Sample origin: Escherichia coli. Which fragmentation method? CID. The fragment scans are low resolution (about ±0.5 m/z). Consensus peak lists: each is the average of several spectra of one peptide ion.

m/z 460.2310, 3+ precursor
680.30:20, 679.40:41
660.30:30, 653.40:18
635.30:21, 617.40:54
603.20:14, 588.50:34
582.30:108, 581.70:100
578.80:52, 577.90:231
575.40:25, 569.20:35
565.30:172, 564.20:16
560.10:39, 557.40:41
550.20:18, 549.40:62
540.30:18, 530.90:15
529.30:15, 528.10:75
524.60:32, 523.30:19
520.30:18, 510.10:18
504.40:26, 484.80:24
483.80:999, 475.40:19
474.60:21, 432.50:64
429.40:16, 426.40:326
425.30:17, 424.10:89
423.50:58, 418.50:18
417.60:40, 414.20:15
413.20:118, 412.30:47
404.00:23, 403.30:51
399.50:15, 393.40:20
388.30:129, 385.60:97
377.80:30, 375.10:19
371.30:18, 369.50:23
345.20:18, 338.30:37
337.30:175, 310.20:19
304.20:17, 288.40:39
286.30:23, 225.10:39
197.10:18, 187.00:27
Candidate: E[-18.0106]LGMDPTIHDIR
Confidence in the match: high
Chemical formula: C59H95N17O19S | Monoisotopic mass: 1377.6711 Da | Matched intensity: 50% | Bonds covered: 6 of 11
Interpreted peaks: y3 +DIR 403.30 | y6^2+ +TIH 377.80 | y7^2+ +P 426.40 | y8^2+ +D 483.80 | y9^2+ +M 549.40 | y10^2+ +G 577.90 | y10^3+ 385.60 | b2 +E[-18.0106]L 225.10 | b4 +GM 413.20 | b5 +D 528.10 | b4 isotope 414.20